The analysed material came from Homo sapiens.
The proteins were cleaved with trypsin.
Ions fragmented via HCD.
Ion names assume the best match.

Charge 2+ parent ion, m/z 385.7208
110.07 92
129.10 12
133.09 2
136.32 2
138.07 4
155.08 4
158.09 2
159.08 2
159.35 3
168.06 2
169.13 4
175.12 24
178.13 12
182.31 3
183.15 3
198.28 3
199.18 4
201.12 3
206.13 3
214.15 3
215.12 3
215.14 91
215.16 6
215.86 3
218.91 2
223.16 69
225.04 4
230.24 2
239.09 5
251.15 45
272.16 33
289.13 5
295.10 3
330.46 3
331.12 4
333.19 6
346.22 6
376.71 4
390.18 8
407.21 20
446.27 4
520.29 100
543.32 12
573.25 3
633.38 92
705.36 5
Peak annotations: {"175.12": "y1", "407.21": "y3", "520.29": "y4", "633.38": "y5", "251.15": "b2", "158.09": "y1-NH3", "289.13": "y2-NH3", "390.18": "y3-NH3", "346.22": "b3-H2O", "223.16": "a2", "376.71": "precursor-H2O²⁺", "215.14": "int. LT", "110.07": "imm. H"}
Possible identities:
1. HLLTMR (95%)
Elemental formula: C33H59N11O8S | Precursor mass error: +0.2 ppm | Intensity explained: 77% | Organism: Homo sapiens